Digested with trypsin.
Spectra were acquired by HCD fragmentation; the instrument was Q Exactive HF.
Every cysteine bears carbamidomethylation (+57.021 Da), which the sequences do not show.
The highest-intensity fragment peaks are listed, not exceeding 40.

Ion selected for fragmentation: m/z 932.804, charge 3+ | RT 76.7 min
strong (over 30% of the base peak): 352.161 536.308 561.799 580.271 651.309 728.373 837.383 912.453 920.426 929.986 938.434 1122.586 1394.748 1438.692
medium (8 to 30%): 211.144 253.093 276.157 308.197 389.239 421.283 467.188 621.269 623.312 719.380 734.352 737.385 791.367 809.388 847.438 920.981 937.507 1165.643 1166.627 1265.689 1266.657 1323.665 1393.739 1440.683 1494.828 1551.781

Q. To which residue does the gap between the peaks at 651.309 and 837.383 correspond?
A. Observed 186.074, residue mass 186.079, matched to tryptophan (W).

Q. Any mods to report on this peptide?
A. No, nothing to report.

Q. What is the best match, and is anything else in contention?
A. DHVDLAWTPPLIDGGSPISCYIIEK (0.99)

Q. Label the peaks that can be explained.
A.
211.144 internal-PL
253.093 b2
276.157 y2
308.197 internal-PPL
352.161 b3
389.239 y3
421.283 internal-PPLI
467.188 b4
536.308 internal-PPLID
561.799 y9 2+
580.271 b5
621.269 internal-PISCY
623.312 b11 2+
651.309 b6
728.373 b13-H2O 2+
734.352 internal-PISCYI
737.385 b13 2+
837.383 b7
912.453 y7
920.426 b8-H2O
920.981 y17-H2O 2+
929.986 y17 2+
938.434 b8
1122.586 y9
1266.657 y11
1323.665 y12
1438.692 y13
1551.781 y14